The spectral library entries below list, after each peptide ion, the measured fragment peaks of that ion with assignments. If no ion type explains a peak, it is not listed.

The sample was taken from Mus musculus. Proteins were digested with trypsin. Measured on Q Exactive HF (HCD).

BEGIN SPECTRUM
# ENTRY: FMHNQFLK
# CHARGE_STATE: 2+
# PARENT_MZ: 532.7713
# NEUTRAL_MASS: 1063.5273
| Peak m/z | Relative | ion |
| :-: | :-: | :-: |
| 101.0712 | 0.20 | Q immonium |
| 104.0534 | 0.20 | M immonium |
| 110.0717 | 0.63 | H immonium |
| 120.0810 | 0.86 | F immonium |
| 129.1025 | 0.82 | y(1)-H2O |
| 130.0865 | 0.61 | y(1)-NH3 |
| 147.1129 | 1.00 | y(1) |
| 251.1221 | 0.32 | a(2) |
| 260.1966 | 0.28 | y(2) |
| 393.7171 | 0.48 | y(6)²⁺ |
| 459.2389 | 0.18 | y(7)²⁺ |
| 523.7676 | 0.07 | parent-H2O²⁺ |
| 524.2656 | 0.08 | parent-NH3²⁺ |
| 527.2394 | 0.09 | HNQF internal |
| 649.3697 | 0.24 | y(5) |
| 658.2855 | 0.11 | b(5) |
| 786.4264 | 0.34 | y(6) |
| 805.3373 | 0.14 | b(6) |
| 917.4725 | 0.07 | y(7) |
| 918.4473 | 0.10 | b(7) |
END SPECTRUM
Estimated probability: 99%

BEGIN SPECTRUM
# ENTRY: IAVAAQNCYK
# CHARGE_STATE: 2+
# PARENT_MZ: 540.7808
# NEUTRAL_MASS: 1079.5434
| Peak m/z | Relative | ion |
| :-: | :-: | :-: |
| 101.0716 | 0.10 | Q immonium |
| 129.1025 | 0.32 | y(1)-H2O |
| 130.0865 | 0.14 | y(1)-NH3 |
| 136.0758 | 0.26 | Y immonium |
| 143.1181 | 0.21 | AV-CO internal |
| 147.1129 | 0.25 | y(1) |
| 157.1336 | 0.60 | a(2) |
| 171.1129 | 0.20 | AV internal |
| 185.1287 | 1.00 | b(2) |
| 200.1030 | 0.05 | AQ internal |
| 242.1497 | 0.06 | AVA internal |
| 284.1966 | 0.16 | b(3) |
| 310.1767 | 0.07 | y(2) |
| 413.1875 | 0.05 | y(3) |
| 417.1548 | 0.04 | AQNC internal |
| 510.2040 | 0.05 | y(4)-NH3 |
| 527.2280 | 0.17 | y(4) |
| 638.2619 | 0.07 | y(5)-NH3 |
| 655.2898 | 0.12 | y(5) |
| 709.2934 | 0.03 | y(6)-NH3 |
| 726.3242 | 0.50 | y(6) |
| 780.3292 | 0.03 | y(7)-NH3 |
| 797.3610 | 0.93 | y(7) |
| 879.4016 | 0.03 | y(8)-NH3 |
| 896.4297 | 0.60 | y(8) |
| 950.4460 | 0.02 | y(9)-NH3 |
| 967.4667 | 0.35 | y(9) |
END SPECTRUM
Estimated probability: 99%

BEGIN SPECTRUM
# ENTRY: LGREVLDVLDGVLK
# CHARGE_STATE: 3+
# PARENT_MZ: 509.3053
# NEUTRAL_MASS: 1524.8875
| Peak m/z | Relative | ion |
| :-: | :-: | :-: |
| 129.1024 | 0.11 | y(1)-H2O |
| 130.0865 | 0.06 | y(1)-NH3 |
| 147.1129 | 0.15 | y(1) |
| 185.1650 | 0.07 | VL-CO internal |
| 187.1075 | 0.12 | DV-CO internal |
| 201.1232 | 0.04 | EV-CO internal |
| 213.1602 | 0.04 | VL internal |
| 215.1029 | 0.05 | DV internal |
| 229.1179 | 0.08 | EV internal |
| 242.1867 | 0.04 | y(2)-H2O |
| 260.1967 | 0.25 | y(2) |
| 272.1241 | 0.16 | DGV internal |
| 278.1661 | 0.04 | b(5)²⁺ |
| 286.1400 | 0.05 | LDG internal |
| 322.7036 | 0.03 | y(6)²⁺ |
| 327.2148 | 0.03 | b(3) |
| 328.1878 | 0.03 | VLD internal |
| 334.7094 | 0.02 | b(6)²⁺ |
| 385.2087 | 0.12 | VLDG internal |
| 392.2217 | 0.20 | b(7)²⁺ |
| 416.2871 | 0.27 | y(4) |
| 441.7569 | 0.02 | b(8)²⁺ |
| 442.2430 | 0.03 | GREV internal |
| 456.2548 | 0.07 | b(4) |
| 513.3046 | 0.02 | y(5)-H2O |
| 527.3302 | 0.12 | a(5) |
| 531.3145 | 0.50 | y(5) |
| 555.3259 | 0.41 | b(5) |
| 626.3890 | 0.02 | y(6)-H2O |
| 640.4160 | 0.06 | a(6) |
| 644.3988 | 0.60 | y(6) |
| 668.4099 | 0.13 | b(6) |
| 706.9064 | 0.04 | y(13)²⁺ |
| 743.4673 | 0.17 | y(7) |
| 765.4301 | 0.02 | b(7)-H2O |
| 783.4368 | 1.00 | b(7) |
| 854.5103 | 0.02 | a(8) |
| 858.4944 | 0.25 | y(8) |
| 864.4976 | 0.02 | b(8)-H2O |
| 882.5054 | 0.27 | b(8) |
| 971.5758 | 0.02 | y(9) |
END SPECTRUM
Estimated probability: 99%